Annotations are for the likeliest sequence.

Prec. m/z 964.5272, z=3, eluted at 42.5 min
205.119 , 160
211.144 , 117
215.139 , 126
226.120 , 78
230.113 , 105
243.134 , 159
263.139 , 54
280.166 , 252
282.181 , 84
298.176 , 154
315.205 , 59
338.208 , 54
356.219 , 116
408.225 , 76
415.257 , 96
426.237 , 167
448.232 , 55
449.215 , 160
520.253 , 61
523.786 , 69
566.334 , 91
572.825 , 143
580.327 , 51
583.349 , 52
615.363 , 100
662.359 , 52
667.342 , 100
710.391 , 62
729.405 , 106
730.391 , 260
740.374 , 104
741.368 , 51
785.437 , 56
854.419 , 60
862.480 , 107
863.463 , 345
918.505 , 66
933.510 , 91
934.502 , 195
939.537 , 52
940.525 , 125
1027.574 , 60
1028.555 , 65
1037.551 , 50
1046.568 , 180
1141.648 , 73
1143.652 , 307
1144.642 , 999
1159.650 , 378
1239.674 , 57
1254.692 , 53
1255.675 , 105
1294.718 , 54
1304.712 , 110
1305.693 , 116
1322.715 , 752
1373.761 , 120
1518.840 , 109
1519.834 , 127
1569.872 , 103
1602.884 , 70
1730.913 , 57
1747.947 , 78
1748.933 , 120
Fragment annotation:
205.119 → y_2
415.257 → y_4
667.342 → y_6
863.463 → y_8
934.502 → y_9
1144.642 → y_11
572.825 → y_11²⁺
1373.761 → y_13
1569.872 → y_15
785.437 → y_15²⁺
243.134 → b_2
356.219 → b_3
583.349 → b_5
918.505 → b_8
1046.568 → b_9
523.786 → b_9²⁺
1159.650 → b_10
580.327 → b_10²⁺
1322.715 → b_11
710.391 → b_12²⁺
1518.840 → b_13
1747.947 → b_15
1254.692 → y_12-H2O
1255.675 → y_12-NH3
338.208 → b_3-H2O
1028.555 → b_9-H2O
1141.648 → b_10-H2O
1304.712 → b_11-H2O
1305.693 → b_11-NH3
1730.913 → b_15-NH3
215.139 → a_2
1294.718 → a_11
211.144 → PL internal
226.120 → QP internal
230.113 → TQ internal
280.166 → PVT-H2O internal
282.181 → PLA internal
298.176 → PVT internal
426.237 → LNPT internal
449.215 → PVHN(+0.98) internal
615.363 → PLAPVH internal
740.374 → PTHQIY internal
1519.834 → b_13 M+1
Proposed sequence: ELLLNPTHQIYPVTQPLAPVHN(+0.98)PISV
Confidence in the match: 99%
Elemental formula: C134H211N33O38
Bond coverage: 15 of 25
Source protein: Beta-casein (CSN2, P05814)
Observed mass: 2890.560 Da
Stretches of unproven order: E1-L2, L4-N5, P6-H8, T14-Q15, P16-L17, P19-V20, H21-N22, P23-I24, S25-V26

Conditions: The sample analysed here came from Homo sapiens. The sample: material: breast milk. Which fragmentation method? HCD.